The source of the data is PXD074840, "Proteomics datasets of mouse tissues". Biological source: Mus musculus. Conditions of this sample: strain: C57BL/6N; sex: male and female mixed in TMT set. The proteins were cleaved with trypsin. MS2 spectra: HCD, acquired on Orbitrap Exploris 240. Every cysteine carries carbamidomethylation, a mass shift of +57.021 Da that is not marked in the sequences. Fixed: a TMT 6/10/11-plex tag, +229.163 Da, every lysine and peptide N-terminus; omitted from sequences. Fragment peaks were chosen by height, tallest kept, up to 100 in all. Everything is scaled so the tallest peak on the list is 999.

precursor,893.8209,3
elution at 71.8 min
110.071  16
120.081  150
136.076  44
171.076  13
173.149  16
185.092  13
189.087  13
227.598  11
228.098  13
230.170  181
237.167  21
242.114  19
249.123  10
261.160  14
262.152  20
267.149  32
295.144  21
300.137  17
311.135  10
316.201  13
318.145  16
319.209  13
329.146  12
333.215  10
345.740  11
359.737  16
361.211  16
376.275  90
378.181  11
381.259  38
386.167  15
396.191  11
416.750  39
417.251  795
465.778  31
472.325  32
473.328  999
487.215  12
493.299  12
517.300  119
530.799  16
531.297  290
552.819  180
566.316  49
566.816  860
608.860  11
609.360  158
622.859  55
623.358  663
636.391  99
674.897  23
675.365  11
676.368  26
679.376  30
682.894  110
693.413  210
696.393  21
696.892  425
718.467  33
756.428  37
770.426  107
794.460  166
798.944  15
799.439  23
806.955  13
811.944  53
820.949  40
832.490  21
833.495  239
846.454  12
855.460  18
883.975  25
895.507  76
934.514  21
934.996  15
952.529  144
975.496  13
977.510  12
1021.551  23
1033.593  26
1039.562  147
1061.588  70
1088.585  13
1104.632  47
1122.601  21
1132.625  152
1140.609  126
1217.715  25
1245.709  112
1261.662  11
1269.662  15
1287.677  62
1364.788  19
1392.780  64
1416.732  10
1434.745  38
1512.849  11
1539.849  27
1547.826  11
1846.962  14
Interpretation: MKDPMAIFFTSGTTGYPK - 99%
Elemental formula: C115[13C]12H198N23[15N]3O32S2
Theoretical neutral mass: 2678.4421 Da
Explained intensity: 84%
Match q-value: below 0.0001
Measured neutral mass: 2678.441 Da
Residues whose order the peaks leave open: none
Explained peaks: 120.081 [immonium F], 136.076 [immonium Y], 171.076 [internal-TS-H2O], 189.087 [internal-TS], 230.170 [whole tag], 237.167 [y2^2], 249.123 [internal-FT], 261.160 [internal-IF], 267.149 [internal-FF-CO], 295.144 [internal-FF], 300.137 [internal-PMA], 318.145 [internal-GYP], 333.215 [a1], 359.737 [b2^2], 361.211 [b1], 376.275 [y1], 378.181 [internal-FFT-H2O], 396.191 [internal-FFT], 417.251 [b3^2], 465.778 [b4^2], 473.328 [y2], 531.297 [b5^2], 566.816 [b6^2], 623.358 [b7^2], 636.391 [y3], 693.413 [y4], 696.892 [b8^2], 718.467 [b2], 770.426 [b9^2], 794.460 [y5], 811.944 [b10-H2O^2], 820.949 [b10^2], 833.495 [b3], 855.460 [b11-H2O^2], 883.975 [b12-H2O^2], 895.507 [y6], 934.514 [y7-H2O], 934.996 [b13-NH3^2], 952.529 [y7], 1021.551 [y8-H2O], 1033.593 [a5], 1039.562 [y8], 1061.588 [b5], 1104.632 [a6], 1122.601 [y9-H2O], 1132.625 [b6], 1140.609 [y9], 1217.715 [a7], 1245.709 [b7], 1269.662 [y10-H2O], 1287.677 [y10], 1364.788 [a8], 1392.780 [b8], 1416.732 [y11-H2O], 1434.745 [y11], 1539.849 [b9], 1547.826 [y12], 1846.962 [y15]